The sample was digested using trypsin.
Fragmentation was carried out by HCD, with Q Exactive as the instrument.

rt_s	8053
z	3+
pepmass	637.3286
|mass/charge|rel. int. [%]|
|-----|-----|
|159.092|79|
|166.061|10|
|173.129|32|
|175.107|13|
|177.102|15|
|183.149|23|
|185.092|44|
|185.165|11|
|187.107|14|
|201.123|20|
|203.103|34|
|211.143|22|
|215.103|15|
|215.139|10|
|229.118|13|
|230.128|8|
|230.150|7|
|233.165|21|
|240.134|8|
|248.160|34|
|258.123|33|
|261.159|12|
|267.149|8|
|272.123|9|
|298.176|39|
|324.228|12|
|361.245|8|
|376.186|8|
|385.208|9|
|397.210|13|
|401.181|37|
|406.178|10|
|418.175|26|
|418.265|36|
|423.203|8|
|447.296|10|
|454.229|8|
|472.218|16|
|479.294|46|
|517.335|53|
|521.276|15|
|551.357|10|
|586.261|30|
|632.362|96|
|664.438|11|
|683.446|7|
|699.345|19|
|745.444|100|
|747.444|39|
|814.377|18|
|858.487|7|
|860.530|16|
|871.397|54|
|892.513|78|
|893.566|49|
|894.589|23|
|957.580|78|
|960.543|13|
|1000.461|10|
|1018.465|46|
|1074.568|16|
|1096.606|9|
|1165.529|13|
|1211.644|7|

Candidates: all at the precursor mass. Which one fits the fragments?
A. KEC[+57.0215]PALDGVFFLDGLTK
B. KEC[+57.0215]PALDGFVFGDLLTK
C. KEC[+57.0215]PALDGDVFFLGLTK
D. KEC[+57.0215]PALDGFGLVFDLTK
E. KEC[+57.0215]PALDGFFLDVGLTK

The answer is KEC[+57.0215]PALDGFFLDVGLTK, option E.

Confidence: 99%
Fragment annotation: int. DV-CO 187.107 | y4-NH3++ 201.123 | int. DV 215.103 | int. LT 215.139 | int. LD 229.118 | a2 230.150 | int. FL-CO 233.165 | b2-H2O 240.134 | y2 248.160 | int. FL 261.159 | int. DVG 272.123 | y3 361.245 | int. FLD 376.186 | int. LDVG 385.208 | int. PALD 397.210 | b3 418.175 | y4 418.265 | int. PALDG 454.229 | y5 517.335 | b5 586.261 | y6 632.362 | b6 699.345 | y7 745.444 | b7 814.377 | b8 871.397 | y8 892.513 | b9-H2O 1000.461 | b9 1018.465 | y10 1096.606 | b10 1165.529 | y11 1211.644
Looks chimeric with: TTIPLLINIM[+15.9949]K (2+), giving b2 203.103 | y4 521.276 | y6 747.444 | y7 860.530 | y8 957.580